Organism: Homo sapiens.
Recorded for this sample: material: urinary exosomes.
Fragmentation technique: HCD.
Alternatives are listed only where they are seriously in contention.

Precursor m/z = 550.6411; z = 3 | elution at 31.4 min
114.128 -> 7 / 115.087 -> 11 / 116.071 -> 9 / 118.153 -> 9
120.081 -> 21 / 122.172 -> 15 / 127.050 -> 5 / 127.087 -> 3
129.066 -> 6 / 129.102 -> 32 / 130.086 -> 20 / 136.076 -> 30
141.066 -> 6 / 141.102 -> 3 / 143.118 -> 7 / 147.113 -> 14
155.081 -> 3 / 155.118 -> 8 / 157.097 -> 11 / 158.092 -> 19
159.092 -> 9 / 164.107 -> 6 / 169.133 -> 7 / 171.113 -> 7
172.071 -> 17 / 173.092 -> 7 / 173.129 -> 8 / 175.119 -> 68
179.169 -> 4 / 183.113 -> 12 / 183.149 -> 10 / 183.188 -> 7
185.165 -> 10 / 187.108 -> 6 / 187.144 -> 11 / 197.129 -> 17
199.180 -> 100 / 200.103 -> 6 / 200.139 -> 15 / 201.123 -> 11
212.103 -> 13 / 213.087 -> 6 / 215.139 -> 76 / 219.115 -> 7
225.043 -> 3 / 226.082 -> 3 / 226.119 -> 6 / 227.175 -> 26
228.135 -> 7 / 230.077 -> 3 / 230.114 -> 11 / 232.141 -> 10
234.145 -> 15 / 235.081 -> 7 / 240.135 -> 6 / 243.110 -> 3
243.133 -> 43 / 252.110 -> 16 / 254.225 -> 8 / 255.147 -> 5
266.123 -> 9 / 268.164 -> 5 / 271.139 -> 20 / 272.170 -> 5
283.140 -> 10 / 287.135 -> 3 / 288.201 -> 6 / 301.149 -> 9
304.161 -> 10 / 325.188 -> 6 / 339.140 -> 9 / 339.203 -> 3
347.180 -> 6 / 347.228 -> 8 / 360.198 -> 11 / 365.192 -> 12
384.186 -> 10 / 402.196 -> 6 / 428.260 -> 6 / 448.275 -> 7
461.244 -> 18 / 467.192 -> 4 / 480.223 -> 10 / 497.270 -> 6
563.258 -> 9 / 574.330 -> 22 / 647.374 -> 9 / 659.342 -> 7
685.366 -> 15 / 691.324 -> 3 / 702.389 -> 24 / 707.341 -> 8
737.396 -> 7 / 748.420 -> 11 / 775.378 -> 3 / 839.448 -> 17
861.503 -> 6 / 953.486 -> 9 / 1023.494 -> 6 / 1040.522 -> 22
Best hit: LIVGNISNHQLTQGR
Confidence: confident, 99%
PTMs: none; Calculated monoisotopic mass: 1648.9009 Da; Precursor mass error: +0.3 ppm; Organism: Homo sapiens
Assigned peaks: {"199.180": "a2", "175.119": "y1", "227.175": "b2", "702.389": "y6", "1040.522": "y9", "574.330": "y5", "271.139": "internal VGN", "158.092": "y1-NH3", "461.244": "y4", "839.448": "y7", "685.366": "y6-NH3", "360.198": "y3", "232.141": "y2", "339.140": "internal SNH", "953.486": "y8", "1023.494": "y9-NH3", "287.135": "internal TQG"}